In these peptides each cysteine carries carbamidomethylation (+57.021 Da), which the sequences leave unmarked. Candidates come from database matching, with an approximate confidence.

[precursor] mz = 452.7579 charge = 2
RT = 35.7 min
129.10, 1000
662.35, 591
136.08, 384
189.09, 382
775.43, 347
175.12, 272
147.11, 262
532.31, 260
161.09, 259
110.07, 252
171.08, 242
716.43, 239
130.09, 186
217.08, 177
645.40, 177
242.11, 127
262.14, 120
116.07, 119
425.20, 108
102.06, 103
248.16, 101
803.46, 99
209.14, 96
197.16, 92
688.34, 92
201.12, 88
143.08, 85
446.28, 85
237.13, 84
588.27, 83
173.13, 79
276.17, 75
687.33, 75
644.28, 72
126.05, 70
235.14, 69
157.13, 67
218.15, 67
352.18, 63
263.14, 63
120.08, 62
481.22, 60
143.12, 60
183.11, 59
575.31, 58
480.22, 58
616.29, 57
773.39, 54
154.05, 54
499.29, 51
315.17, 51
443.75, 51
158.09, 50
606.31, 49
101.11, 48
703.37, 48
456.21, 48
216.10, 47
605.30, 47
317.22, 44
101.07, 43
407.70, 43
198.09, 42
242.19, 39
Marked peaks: y1 +K (147.11), y2 +A (218.15), y3 +V (317.22), y5 +TN (532.31), y7 +AI (716.43), y8 +S (803.46), b2 +TS (189.09), y1-H2O (129.10), y1-NH3 (130.09), y2-NH3 (201.12), b2-H2O (171.08), b3-H2O (242.11), a2 (161.09), precursor-H2O 2+ (443.75), int. TNV (315.17), imm(K) (101.11)
Best candidate: TSAITNVAK, 0.99
Theoretical neutral mass: 903.5025 Da
Backbone bonds with an ion: 6 of 8
Source protein: Death-associated protein-like 1 (Dapl1, Q9D757)
Residues: 48-56
Measured neutral mass: 903.501 Da

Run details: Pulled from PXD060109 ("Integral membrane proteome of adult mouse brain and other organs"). Source organism: Mus musculus. Conditions of this sample: genotype: wild type; material: spleen; extract: integral membrane fraction (carbonate-extracted); time: adult. Protein digestion was performed with trypsin.